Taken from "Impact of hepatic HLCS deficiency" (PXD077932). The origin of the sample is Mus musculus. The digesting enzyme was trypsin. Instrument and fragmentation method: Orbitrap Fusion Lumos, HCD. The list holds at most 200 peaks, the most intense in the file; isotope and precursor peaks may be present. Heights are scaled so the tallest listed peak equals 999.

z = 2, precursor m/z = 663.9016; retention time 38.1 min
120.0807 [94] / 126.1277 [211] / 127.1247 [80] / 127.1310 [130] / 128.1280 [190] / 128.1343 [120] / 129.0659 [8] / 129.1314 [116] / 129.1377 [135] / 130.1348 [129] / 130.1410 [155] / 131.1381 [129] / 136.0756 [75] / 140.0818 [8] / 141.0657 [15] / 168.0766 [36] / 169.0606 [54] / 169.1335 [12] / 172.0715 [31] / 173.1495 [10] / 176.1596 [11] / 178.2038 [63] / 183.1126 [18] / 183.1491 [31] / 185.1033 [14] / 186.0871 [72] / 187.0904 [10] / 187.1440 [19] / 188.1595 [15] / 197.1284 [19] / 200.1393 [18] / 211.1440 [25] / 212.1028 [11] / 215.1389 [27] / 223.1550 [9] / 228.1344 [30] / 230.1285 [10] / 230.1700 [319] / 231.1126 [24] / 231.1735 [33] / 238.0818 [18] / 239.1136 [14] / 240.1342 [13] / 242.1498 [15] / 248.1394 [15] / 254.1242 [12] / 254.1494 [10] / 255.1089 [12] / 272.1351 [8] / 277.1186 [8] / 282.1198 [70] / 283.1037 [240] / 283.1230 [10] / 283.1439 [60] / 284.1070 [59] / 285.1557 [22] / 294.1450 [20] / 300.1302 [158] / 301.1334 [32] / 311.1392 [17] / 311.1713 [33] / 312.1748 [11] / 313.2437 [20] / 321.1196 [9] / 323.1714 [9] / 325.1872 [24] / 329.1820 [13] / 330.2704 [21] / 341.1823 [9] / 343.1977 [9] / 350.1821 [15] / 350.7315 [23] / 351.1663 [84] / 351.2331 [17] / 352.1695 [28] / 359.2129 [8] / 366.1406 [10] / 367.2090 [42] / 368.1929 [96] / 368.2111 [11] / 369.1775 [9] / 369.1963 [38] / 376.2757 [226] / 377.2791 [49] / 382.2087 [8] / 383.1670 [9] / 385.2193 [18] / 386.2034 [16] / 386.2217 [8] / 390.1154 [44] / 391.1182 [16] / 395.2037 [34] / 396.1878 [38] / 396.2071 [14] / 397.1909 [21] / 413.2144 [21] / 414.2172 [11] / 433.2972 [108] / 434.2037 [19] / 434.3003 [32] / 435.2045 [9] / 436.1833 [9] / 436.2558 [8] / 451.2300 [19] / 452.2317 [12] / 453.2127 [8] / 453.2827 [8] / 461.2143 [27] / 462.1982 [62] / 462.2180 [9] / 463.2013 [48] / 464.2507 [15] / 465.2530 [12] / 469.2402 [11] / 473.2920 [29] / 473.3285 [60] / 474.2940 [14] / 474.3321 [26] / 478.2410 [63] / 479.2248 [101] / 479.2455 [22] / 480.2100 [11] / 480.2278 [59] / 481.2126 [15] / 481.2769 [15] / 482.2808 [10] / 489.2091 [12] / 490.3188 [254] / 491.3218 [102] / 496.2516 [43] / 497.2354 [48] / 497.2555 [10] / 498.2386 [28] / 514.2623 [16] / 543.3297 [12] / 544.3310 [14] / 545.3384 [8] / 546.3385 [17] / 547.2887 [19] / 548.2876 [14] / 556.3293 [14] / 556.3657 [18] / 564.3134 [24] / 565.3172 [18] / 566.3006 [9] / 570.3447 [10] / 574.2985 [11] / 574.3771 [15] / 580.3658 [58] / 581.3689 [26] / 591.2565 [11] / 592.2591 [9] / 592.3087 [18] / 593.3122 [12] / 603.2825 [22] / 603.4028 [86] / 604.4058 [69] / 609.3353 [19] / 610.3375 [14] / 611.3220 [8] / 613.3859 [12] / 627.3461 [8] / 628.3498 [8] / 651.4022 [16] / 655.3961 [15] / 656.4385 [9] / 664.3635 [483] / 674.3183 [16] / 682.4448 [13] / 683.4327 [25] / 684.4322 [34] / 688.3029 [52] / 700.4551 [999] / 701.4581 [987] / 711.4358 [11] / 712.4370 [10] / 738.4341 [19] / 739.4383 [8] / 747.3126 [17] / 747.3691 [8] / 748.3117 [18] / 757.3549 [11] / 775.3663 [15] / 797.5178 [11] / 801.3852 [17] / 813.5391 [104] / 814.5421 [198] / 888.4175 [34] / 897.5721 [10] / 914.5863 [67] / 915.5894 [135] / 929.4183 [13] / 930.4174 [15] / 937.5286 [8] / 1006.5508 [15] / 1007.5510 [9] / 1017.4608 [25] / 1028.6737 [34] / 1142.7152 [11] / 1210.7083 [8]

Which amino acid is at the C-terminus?
Residue: lysine (K).

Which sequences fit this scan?
QGNLTLPLNK(+229.16) - firm, 99%

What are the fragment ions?
376.28: y1; 490.32: y2; 603.40: y3; 700.46: y4; 813.54: y5; 914.59: y6; 186.09: b2; 300.13: b3; 413.21: b4; 514.26: b5; 627.35: b6; 473.29: y2-NH3; 682.44: y4-H2O; 683.43: y4-NH3; 168.08: b2-H2O; 169.06: b2-NH3; 282.12: b3-H2O; 283.10: b3-NH3; 395.20: b4-H2O; 396.19: b4-NH3; 496.25: b5-H2O; 497.24: b5-NH3; 609.34: b6-H2O; 272.14: a3; 385.22: a4; 172.07: int. GN; 183.15: int. LP-CO; 187.14: int. LT-CO; 197.13: int. LT-H2O; 200.14: int. NL-CO; 211.14: int. LP; 215.14: int. LT; 228.13: int. NL; 285.16: int. GNL; 311.17: int. NLT-H2O; 325.19: int. PLN; 329.18: int. NLT; 386.20: int. GNLT; 230.17: whole tag; 126.13: reporter; 127.12: reporter; 127.13: reporter; 128.13: reporter; 128.13: reporter; 129.13: reporter; 129.14: reporter; 130.13: reporter; 130.14: reporter; 131.14: reporter; 187.09: b2 M+1; 231.17: whole tag M+1; 283.12: b3-H2O M+1; 284.11: b3-NH3 M+1; 301.13: b3 M+1; 312.17: int. NLT-H2O M+1; 377.28: y1 M+1; 386.22: a4 M+1; 396.21: b4-H2O M+1; 397.19: b4-NH3 M+1; 414.22: b4 M+1; 474.29: y2-NH3 M+1; 491.32: y2 M+1; 497.26: b5-H2O M+1; 498.24: b5-NH3 M+1; 604.41: y3 M+1; 610.34: b6-H2O M+1